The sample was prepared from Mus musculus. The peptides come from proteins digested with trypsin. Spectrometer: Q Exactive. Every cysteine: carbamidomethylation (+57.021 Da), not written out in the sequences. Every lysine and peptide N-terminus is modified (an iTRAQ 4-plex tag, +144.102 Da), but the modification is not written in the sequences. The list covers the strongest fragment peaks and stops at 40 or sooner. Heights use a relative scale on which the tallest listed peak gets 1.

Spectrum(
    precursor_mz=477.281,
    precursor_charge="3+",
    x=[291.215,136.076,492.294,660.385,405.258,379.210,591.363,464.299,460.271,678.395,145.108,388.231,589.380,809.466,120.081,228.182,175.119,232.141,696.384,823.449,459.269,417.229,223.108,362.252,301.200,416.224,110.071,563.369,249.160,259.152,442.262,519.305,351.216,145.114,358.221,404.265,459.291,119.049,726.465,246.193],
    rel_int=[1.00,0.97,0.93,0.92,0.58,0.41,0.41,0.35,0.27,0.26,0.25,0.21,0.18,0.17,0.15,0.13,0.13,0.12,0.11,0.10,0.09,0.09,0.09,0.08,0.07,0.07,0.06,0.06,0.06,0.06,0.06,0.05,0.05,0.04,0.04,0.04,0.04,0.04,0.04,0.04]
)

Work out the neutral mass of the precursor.
1428.821 Da, i.e. (m/z − 1.00728) × 3.

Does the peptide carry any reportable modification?
No, none to report.

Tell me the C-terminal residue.
Lysine [K].

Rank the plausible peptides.
SFLVSYIANK
ID confidence: 0.99
Could also be: none found

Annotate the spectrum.
291.215: y1
405.258: y2
589.380: y4
232.141: b1
379.210: b2
492.294: b3
591.363: b4
678.395: b5
388.231: y2-NH3
459.269: y3-NH3
660.385: b5-H2O
823.449: b6-H2O
351.216: a2
464.299: a3
563.369: a4
120.081: F immonium
136.076: Y immonium
145.108: cleaved tag

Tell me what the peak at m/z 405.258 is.
The m/z 405.258 peak is y2, meaning the last 2 residues (NK), charge 1+.